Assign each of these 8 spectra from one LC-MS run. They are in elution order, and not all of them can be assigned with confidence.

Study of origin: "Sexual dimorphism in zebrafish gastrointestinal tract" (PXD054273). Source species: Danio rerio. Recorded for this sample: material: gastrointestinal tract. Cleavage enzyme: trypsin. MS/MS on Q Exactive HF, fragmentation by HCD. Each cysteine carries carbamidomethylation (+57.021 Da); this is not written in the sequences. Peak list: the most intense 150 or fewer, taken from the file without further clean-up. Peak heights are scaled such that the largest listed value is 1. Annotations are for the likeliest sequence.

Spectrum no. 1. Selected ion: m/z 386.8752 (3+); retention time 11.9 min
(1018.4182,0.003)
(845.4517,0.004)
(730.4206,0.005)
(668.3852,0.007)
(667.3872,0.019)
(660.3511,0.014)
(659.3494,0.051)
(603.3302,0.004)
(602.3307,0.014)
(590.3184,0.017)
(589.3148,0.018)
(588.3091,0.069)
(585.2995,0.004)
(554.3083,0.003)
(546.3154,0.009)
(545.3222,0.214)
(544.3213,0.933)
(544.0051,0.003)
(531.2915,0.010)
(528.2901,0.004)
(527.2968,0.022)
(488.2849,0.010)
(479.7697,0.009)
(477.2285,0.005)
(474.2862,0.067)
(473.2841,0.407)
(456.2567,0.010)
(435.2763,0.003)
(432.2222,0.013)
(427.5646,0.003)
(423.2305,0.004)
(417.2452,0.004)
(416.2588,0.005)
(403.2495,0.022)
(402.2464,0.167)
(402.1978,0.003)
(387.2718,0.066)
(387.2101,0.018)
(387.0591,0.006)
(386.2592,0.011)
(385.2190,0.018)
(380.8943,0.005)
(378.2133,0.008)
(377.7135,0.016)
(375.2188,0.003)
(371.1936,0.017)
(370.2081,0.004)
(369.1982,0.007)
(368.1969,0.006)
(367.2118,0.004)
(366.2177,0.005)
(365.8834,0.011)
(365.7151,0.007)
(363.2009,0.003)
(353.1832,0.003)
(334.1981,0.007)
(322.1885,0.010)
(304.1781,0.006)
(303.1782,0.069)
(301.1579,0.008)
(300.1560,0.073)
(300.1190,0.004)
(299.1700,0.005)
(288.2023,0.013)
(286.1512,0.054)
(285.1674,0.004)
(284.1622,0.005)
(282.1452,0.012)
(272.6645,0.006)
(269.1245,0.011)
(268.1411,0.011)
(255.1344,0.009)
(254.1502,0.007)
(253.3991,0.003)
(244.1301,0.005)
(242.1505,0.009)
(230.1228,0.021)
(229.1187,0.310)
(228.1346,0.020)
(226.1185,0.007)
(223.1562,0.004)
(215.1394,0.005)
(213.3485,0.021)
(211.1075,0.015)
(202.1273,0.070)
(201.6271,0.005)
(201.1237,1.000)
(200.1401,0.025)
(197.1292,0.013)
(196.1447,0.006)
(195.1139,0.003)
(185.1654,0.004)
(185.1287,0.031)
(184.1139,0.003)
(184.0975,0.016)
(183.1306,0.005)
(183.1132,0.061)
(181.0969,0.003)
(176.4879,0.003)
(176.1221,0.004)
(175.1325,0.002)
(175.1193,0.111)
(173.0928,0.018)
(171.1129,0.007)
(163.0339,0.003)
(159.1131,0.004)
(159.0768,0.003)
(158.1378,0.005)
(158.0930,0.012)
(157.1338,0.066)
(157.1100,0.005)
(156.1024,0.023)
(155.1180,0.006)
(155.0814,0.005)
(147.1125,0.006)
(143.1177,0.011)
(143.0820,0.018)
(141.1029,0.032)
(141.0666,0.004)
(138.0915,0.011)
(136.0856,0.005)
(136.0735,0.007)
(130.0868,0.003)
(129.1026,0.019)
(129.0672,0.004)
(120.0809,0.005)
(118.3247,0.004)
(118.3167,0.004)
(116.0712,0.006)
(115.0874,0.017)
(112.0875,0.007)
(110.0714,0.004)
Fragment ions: imm(R-NH3) (112.09), y1-H2O (157.11), y1-NH3 (158.09), a2 (173.09), y1 (175.12), y1 isotope (176.12), y2 (288.20), y6 2+ (365.72), y6 2+ isotope (366.22), y3 (417.25), y7 2+ (423.23), y8 2+ (479.77), y4 (488.28), y5-NH3 (585.30), y5 (602.33), y5 isotope (603.33), y6 (730.42), y7 (845.45)
Shortlist:
* AELDKNAELR - medium
* ERVDQQVQR selected as M+1 - very low
The evidence is split between these peptides.
Measured neutral mass: 1157.604 Da

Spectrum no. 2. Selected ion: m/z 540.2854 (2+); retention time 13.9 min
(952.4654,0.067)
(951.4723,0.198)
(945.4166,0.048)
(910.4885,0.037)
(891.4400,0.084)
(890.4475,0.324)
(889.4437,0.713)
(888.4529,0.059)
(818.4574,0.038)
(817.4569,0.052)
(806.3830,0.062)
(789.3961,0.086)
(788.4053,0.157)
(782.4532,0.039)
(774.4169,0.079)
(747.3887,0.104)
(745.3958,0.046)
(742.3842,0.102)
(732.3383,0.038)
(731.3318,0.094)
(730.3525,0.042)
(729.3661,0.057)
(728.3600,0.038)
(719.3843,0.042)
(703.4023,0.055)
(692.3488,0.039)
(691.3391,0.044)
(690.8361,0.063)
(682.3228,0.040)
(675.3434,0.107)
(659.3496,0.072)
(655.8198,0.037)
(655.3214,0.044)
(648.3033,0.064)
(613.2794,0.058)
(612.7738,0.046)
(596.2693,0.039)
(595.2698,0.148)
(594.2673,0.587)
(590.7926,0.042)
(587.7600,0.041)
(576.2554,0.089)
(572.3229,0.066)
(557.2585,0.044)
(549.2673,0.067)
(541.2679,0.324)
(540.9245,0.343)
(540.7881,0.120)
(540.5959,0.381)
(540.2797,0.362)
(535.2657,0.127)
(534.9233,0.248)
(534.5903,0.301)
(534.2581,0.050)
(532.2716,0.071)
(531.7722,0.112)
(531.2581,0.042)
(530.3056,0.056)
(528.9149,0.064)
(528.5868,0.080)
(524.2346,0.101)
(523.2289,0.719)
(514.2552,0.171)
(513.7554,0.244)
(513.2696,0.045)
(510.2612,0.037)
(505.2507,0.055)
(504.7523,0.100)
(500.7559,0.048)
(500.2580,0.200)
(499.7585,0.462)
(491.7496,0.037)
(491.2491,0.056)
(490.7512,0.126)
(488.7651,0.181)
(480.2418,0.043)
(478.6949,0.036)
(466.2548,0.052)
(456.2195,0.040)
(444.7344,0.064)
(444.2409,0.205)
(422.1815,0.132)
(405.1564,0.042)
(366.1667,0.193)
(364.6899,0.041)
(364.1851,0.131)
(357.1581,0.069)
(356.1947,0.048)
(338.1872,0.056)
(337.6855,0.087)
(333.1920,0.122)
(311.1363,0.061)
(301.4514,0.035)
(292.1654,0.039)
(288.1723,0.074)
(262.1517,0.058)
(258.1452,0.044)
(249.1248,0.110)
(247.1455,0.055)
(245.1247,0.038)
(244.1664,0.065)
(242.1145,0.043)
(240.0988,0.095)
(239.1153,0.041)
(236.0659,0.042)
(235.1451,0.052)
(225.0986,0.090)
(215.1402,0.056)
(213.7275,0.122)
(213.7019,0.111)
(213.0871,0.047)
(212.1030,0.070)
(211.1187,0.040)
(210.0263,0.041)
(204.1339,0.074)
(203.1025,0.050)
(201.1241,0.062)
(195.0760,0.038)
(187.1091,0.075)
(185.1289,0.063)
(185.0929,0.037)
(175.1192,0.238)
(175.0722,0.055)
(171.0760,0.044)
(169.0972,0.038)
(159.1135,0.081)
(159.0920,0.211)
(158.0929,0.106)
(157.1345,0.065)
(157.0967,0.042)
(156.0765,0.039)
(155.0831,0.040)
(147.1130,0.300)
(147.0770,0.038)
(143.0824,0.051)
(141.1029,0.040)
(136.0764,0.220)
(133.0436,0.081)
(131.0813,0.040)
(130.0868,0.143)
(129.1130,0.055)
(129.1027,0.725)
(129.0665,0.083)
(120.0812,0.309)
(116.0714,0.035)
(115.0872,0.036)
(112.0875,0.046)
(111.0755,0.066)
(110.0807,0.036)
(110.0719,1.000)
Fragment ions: y1-H2O (129.10), y1-NH3 (130.09), imm(Y) (136.08), y1 (147.11), imm(W) (159.09), b2 (292.17), y2 (333.19), parent-NH3 2+ (531.77), parent-NH3 2+ isotope (532.27), b5 (534.26), b6 (648.30), a7 (719.38), b7-H2O (729.37), b7-NH3 (730.35), b7 (747.39), y7 (788.41), y8 (951.47)
Shortlist:
* KYGNANVWK - fairly high
Explained intensity: 16%
Backbone bonds with an ion: 6 of 8
Measured neutral mass: 1078.556 Da

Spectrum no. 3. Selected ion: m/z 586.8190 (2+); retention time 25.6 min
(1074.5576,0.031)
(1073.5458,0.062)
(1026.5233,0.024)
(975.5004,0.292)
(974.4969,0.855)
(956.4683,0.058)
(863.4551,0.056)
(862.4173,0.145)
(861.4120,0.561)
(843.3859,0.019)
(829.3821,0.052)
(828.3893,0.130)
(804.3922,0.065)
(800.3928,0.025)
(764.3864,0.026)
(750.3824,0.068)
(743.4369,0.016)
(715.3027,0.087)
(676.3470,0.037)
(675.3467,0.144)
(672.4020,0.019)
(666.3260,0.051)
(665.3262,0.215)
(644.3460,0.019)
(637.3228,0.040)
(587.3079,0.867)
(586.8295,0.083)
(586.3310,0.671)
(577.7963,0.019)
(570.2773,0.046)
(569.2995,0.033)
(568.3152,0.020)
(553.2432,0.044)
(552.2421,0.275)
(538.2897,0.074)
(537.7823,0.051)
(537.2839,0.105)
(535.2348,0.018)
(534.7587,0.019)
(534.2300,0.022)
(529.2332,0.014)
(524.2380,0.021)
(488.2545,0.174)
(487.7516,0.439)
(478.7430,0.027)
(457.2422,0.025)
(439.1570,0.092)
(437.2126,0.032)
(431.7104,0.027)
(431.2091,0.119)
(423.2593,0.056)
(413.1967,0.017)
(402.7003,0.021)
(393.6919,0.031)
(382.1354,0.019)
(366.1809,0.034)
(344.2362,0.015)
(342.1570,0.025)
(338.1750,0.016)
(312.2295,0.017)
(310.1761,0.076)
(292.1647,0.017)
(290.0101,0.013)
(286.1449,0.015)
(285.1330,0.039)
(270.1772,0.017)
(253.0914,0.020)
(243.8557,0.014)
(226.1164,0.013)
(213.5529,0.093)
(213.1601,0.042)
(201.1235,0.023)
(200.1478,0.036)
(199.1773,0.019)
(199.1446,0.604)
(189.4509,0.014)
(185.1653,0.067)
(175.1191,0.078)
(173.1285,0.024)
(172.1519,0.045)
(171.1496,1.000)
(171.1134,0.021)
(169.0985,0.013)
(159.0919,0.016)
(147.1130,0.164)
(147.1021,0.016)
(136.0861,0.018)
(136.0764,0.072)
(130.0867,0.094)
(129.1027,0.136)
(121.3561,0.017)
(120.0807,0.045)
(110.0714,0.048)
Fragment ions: imm(H) (110.07), y1-H2O (129.10), y1-NH3 (130.09), imm(Y) (136.08), y1 (147.11), internal LG (171.11), a2 (171.15), a2 isotope (172.15), internal VL-CO (185.17), b2 (199.14), b2 isotope (200.15), internal VL (213.16), internal HD (253.09), y2-H2O (292.16), y2 (310.18), b3 (312.23), y5 2+ (338.18), internal EHD (382.14), y6-H2O 2+ (393.69), y6 2+ (402.70), y3 (423.26), y7 2+ (431.21), y7 2+ isotope (431.71), internal LGEH (437.21), internal GEHD (439.16), y8-H2O 2+ (478.74), y8 2+ (487.75), y8 2+ isotope (488.25), y9 2+ (537.28), y9 2+ isotope (537.78), y5 (675.35), y5 isotope (676.35), b7 (750.38), y6 (804.39), y7-H2O (843.39), y7 (861.41), y7 isotope (862.42), b8 (863.46), y8-H2O (956.47), y8 (974.50), y8 isotope (975.50), b9 (1026.52), y9 (1073.55), y9 isotope (1074.56)
Shortlist:
* VVLGEHDIYK - high
Explained intensity: 63%
Backbone bonds with an ion: 8 of 9
Species: Danio rerio
Measured neutral mass: 1171.623 Da

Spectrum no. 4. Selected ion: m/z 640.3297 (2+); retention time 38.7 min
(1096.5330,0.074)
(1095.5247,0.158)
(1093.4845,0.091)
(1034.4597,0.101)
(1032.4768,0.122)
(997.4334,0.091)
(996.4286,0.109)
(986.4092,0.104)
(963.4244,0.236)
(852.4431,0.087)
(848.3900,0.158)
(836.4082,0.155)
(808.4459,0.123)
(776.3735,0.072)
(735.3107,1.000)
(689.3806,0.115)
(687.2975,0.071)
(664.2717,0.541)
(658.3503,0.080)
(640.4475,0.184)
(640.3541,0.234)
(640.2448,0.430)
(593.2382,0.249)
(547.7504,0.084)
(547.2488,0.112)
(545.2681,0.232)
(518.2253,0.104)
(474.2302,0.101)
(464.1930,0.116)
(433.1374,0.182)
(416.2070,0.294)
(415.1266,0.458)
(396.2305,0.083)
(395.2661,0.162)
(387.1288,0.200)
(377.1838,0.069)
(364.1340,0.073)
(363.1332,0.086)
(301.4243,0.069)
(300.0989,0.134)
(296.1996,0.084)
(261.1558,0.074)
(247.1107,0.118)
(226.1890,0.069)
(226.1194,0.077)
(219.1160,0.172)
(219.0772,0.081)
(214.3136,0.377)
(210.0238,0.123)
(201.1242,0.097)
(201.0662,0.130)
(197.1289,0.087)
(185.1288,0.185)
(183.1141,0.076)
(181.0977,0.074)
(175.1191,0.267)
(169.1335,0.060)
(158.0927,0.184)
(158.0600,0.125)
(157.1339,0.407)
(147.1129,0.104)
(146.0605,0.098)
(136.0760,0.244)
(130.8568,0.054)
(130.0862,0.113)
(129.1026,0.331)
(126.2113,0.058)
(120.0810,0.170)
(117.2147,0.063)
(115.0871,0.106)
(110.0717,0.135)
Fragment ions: y1-H2O (129.10), y1-NH3 (130.09), imm(Y) (136.08), y1 (147.11), a2 (157.13), b2 (185.13), y2 (261.16), y6 (689.38), y7 (852.44), y9 (1095.52), y9 isotope (1096.53)
Shortlist:
* AIDQYSEVLNK - fairly high
Explained intensity: 16%
Backbone bonds with an ion: 5 of 10
Species: Danio rerio
Measured neutral mass: 1278.645 Da

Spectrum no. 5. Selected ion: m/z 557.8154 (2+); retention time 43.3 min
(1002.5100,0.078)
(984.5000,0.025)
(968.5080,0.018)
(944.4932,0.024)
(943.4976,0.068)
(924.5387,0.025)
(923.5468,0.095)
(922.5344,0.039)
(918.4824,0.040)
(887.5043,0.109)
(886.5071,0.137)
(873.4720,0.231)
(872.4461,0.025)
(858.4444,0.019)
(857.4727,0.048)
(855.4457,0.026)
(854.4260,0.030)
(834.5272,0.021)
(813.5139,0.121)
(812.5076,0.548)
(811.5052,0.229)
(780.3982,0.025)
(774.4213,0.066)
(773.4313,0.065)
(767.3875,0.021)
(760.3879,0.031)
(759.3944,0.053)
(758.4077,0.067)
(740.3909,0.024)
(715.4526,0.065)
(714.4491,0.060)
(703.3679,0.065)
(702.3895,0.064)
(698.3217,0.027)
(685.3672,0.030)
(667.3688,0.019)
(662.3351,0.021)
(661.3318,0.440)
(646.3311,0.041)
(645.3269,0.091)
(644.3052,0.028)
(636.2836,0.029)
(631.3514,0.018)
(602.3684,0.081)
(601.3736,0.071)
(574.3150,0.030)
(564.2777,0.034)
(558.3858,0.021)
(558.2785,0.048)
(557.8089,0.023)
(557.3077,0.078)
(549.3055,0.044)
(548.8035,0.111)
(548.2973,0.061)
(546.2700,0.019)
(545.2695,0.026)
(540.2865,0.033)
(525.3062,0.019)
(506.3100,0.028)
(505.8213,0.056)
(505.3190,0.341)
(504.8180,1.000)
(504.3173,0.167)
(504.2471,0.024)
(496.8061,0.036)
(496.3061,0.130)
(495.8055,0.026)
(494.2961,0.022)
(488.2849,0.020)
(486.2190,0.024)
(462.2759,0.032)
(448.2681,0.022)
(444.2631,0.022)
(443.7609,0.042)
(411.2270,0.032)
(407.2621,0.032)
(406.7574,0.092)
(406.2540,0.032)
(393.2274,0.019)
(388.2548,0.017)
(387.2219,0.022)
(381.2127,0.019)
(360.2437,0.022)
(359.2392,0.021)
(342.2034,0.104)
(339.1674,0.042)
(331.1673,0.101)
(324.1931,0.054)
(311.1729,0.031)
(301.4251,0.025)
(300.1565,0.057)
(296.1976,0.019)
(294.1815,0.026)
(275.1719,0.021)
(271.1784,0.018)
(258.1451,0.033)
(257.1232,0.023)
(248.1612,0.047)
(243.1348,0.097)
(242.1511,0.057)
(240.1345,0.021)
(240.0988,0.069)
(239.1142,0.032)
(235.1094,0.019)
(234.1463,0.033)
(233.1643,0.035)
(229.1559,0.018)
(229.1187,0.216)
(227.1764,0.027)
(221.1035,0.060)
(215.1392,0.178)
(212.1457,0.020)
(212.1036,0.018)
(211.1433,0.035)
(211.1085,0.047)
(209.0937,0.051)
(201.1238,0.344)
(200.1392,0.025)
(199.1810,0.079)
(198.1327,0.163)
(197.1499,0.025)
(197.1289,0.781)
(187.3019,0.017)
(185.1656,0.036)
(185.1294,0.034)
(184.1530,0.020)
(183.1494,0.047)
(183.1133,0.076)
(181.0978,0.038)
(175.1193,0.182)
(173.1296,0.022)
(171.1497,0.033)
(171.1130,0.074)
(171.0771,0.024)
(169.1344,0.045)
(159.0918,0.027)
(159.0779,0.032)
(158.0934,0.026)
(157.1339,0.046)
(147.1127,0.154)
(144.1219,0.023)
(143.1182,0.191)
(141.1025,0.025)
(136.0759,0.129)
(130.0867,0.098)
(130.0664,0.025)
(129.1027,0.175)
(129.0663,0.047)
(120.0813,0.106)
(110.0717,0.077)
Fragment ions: imm(H) (110.07), imm(F) (120.08), y1-H2O (129.10), y1-NH3 (130.09), y1 (147.11), a2 (201.12), b2-H2O (211.11), b2 (229.12), y2 (234.15), b6 2+ (311.17), b3-H2O (324.19), b3 (342.20), y3 (381.21), y7 2+ (387.22), y8 2+ (443.76), y8 2+ isotope (444.26), y4 (494.30), y5 (631.35), y6-NH3 (685.37), y6 (702.39), y7 (773.43), y8 (886.51), y8 isotope (887.50), b9 (968.51)
Shortlist:
* EVLAAHLFSK - high
Explained intensity: 18%
Backbone bonds with an ion: 8 of 9
Species: Danio rerio
Measured neutral mass: 1113.616 Da

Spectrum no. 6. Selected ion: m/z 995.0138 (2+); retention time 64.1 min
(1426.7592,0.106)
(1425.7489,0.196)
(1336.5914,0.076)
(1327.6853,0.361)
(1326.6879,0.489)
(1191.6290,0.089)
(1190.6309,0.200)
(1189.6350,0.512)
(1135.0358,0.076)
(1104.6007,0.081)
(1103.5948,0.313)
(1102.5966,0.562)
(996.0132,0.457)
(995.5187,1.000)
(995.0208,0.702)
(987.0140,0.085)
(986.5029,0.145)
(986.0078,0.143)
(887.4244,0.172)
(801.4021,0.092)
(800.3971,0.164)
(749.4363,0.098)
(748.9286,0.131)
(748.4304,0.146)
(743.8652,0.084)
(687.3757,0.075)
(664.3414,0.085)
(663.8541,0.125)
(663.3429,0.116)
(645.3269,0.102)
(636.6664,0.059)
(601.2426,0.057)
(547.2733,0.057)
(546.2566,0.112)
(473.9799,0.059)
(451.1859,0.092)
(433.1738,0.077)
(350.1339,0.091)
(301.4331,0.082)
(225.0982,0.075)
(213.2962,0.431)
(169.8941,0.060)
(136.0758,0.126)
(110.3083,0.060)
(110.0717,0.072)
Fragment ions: imm(H) (110.07), imm(Y) (136.08), internal HS (225.10), b3 (350.13), b4-H2O (433.17), b4 (451.19), b5-H2O (546.26), b6-H2O (645.33), b6 (663.34), y12 2+ (663.85), b6 isotope (664.34), b7 (800.40), b7 isotope (801.40), b8 (887.42), parent-H2O 2+ (986.01), parent-H2O 2+ isotope (986.50), y10 (1102.60), y10 isotope (1103.59), y10 2nd isotope (1104.60), y11 (1189.64), y11 isotope (1190.63), y11 2nd isotope (1191.63), y12 (1326.69), y12 isotope (1327.69), y13 (1425.75), y13 isotope (1426.76)
Shortlist:
* GEYTLVHSPAFQLSVQGR - fairly high
Explained intensity: 55%
Backbone bonds with an ion: 6 of 17
Species: Danio rerio
Measured neutral mass: 1988.013 Da

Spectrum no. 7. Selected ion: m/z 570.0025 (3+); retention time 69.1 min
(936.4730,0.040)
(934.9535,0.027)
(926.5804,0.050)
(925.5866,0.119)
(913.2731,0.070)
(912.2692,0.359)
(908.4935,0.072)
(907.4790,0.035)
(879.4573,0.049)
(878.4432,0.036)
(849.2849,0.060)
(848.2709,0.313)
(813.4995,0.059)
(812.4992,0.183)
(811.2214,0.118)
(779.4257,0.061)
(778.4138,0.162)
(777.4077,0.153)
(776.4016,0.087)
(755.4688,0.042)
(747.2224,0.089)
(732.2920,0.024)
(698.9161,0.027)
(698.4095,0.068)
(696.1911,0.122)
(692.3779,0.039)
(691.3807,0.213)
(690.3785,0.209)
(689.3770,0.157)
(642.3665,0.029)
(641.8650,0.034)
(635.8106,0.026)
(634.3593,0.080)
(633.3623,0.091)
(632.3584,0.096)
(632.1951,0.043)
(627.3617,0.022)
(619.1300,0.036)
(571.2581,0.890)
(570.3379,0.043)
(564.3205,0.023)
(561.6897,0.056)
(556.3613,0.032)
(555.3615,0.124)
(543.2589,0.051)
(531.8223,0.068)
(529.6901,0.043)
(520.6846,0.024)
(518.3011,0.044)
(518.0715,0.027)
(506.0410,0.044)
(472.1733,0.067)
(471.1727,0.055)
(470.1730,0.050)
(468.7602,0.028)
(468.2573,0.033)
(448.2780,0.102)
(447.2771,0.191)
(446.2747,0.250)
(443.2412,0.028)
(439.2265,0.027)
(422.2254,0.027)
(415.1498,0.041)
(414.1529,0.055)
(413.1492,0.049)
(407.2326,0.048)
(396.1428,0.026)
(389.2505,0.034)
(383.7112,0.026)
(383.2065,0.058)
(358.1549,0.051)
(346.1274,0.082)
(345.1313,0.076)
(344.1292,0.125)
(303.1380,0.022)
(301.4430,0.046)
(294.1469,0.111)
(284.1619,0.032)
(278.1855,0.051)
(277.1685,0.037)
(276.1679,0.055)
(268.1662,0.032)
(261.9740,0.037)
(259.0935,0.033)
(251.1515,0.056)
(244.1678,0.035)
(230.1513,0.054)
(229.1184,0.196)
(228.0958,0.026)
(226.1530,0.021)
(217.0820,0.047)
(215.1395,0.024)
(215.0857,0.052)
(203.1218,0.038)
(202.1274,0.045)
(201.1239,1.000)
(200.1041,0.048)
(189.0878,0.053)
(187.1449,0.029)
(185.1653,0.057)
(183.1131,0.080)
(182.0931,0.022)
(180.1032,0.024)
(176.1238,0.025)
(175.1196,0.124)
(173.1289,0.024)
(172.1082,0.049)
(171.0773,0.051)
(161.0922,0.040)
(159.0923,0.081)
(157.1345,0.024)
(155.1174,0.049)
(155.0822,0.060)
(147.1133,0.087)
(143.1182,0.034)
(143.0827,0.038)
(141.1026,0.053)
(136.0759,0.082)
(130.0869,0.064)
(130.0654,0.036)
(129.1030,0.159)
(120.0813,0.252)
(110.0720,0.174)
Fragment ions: imm(H) (110.07), imm(Y) (136.08), a2 (172.11), y1 (175.12), y1 isotope (176.12), b2-H2O (182.09), b2 (200.10), y5 2+ (278.19), b7-H2O 2+ (383.21), b7-H2O 2+ isotope (383.71), b9-H2O 2+ (468.26), b9-H2O 2+ isotope (468.76), y10 2+ (531.82), y5 (555.36), y5 isotope (556.36), parent-NH3 3+ (564.32), y12 2+ (641.87), y12 2+ isotope (642.37), y13 2+ (698.41), y13 2+ isotope (698.92), y7 (755.47), y8 (812.50), y8 isotope (813.50), b8-NH3 (879.46), y9 (925.59)
Shortlist:
* QAILGYHLGVTPAVIR - high
Explained intensity: 15%
Backbone bonds with an ion: 9 of 15
Species: Danio rerio
Measured neutral mass: 1706.986 Da
Likely interfering peptide: CVTSGWGLTR/2 at m/z 568.78, with y2 (276.17), y3 (389.25), y4 (446.27), y6 (689.38), y7 (776.40)

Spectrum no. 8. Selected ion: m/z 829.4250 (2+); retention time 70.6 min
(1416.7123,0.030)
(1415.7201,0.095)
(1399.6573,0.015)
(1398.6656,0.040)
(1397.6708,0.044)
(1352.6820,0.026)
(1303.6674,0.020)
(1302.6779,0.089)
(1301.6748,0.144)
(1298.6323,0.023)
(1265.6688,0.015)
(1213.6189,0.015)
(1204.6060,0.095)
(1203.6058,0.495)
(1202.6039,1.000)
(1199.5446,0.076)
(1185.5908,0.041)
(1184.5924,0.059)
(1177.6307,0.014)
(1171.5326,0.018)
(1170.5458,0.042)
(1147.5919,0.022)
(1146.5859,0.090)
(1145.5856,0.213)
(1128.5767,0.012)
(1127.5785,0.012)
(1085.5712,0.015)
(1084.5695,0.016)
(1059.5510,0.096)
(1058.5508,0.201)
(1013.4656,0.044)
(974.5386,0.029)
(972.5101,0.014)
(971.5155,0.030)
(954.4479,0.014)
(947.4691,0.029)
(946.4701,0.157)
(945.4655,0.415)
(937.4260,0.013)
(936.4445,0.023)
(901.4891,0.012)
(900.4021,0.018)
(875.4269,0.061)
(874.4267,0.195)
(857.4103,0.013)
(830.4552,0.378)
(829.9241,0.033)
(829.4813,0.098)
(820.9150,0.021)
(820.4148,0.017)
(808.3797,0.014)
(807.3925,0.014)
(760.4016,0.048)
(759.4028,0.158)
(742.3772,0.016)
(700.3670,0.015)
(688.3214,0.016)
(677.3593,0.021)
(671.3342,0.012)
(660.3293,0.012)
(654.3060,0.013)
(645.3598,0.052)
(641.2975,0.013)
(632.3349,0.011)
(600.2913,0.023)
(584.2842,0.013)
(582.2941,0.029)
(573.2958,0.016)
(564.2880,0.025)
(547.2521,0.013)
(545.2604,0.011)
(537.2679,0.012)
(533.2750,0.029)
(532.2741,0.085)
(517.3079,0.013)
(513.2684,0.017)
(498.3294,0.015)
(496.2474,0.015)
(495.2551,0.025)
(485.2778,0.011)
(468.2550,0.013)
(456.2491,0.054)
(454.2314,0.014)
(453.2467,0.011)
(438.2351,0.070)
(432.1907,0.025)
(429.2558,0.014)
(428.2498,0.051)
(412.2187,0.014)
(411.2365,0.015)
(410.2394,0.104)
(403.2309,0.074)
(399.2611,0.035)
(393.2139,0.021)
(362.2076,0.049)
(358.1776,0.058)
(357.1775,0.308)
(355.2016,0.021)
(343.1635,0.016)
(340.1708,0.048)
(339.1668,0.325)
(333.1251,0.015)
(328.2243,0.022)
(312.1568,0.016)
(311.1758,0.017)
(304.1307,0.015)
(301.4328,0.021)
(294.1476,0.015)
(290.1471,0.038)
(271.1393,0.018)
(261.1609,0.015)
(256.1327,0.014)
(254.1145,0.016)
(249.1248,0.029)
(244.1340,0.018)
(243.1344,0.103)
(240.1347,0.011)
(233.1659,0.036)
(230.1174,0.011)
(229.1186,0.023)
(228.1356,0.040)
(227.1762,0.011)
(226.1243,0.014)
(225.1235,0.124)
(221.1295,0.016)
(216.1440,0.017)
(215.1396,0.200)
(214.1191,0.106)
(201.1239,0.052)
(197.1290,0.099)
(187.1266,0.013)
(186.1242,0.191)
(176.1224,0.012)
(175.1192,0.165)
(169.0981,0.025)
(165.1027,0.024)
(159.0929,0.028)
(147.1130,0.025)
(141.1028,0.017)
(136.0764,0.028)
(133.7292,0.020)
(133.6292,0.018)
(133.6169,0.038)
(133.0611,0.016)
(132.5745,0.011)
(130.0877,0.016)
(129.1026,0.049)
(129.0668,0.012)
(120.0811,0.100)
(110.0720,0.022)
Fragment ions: y1 (175.12), y1 isotope (176.12), internal NV-CO (186.12), internal NV-CO isotope (187.13), internal SL (201.12), internal NV (214.12), a2 (215.14), a2 isotope (216.14), b2-H2O (225.12), b2-H2O isotope (226.12), internal IN (228.14), internal LD (229.12), b2 (243.13), internal NVG (271.14), y2 (290.15), b3-H2O (339.17), b3-H2O isotope (340.17), internal DNI (343.16), b3 (357.18), b3 isotope (358.18), y3 (403.23), a4 (428.25), a4 isotope (429.26), b4-H2O (438.24), b4 (456.25), b5-H2O (495.26), b5 (513.27), y4 (532.27), y4 isotope (533.28), y10-H2O 2+ (564.29), y10 2+ (573.30), b6-H2O (582.29), y5 (645.36), y6-NH3 (742.38), y6 (759.40), y6 isotope (760.40), parent-H2O 2+ (820.41), parent-NH3 2+ (820.92), y7-NH3 (857.41), y7 (874.43), y7 isotope (875.43), y8 (945.47), y8 isotope (946.47), y8 2nd isotope (947.47), y9 (1058.55), y9 isotope (1059.55), y10-H2O (1127.58), y10-H2O isotope (1128.58), y10 (1145.59), y10 isotope (1146.59), y10 2nd isotope (1147.59), y11-H2O (1184.59), y11-H2O isotope (1185.59), y11 (1202.60), y11 isotope (1203.61), y11 2nd isotope (1204.61), y12 (1301.67), y12 isotope (1302.68), y13 (1415.72), y13 isotope (1416.71)
Shortlist:
* EINVGSLADNIELDR - high
Explained intensity: 71%
Backbone bonds with an ion: 13 of 14
Species: Danio rerio
Measured neutral mass: 1656.835 Da